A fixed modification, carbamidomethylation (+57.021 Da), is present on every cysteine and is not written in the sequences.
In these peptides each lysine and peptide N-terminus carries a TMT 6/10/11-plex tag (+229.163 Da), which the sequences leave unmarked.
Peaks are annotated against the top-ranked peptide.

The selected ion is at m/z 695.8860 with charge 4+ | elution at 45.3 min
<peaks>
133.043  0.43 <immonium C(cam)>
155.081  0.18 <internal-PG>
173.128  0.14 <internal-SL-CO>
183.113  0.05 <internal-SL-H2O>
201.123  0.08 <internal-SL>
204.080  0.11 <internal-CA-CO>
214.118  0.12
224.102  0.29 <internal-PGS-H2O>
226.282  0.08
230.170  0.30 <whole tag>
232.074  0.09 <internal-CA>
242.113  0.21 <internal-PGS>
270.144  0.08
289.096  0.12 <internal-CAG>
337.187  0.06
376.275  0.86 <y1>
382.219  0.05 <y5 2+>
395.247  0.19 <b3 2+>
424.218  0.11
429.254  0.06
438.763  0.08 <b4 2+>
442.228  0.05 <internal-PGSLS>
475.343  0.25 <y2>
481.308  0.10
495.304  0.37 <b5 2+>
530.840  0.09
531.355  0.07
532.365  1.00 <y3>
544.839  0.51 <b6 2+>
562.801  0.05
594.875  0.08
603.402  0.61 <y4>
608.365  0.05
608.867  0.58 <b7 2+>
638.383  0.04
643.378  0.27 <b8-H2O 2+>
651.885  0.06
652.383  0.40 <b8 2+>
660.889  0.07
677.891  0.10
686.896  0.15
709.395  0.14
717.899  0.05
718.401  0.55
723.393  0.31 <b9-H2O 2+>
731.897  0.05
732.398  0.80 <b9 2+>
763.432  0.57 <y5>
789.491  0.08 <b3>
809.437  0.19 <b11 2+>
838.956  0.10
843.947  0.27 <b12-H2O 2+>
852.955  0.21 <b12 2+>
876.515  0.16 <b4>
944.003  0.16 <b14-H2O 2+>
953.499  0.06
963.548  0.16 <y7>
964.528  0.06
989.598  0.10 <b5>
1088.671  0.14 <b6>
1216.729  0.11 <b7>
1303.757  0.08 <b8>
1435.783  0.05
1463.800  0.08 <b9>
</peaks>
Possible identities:
  SKDSLVQSCPGSLSLCAGVK, 99%
Calculated monoisotopic mass: 2779.5181 Da; Share of listed intensity explained: 81%; Order taken from the database: S1-D3, P10-G11, S14-L15

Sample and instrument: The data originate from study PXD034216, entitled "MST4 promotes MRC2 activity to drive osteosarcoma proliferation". Organism(s): Homo sapiens. Sample details: strain: SaOS-2; material: osteosarcoma cells; tmt mix: MST4 overexpression and empty vector control, three replicates each. Digestion enzyme: trypsin. Setup: Orbitrap Fusion, HCD.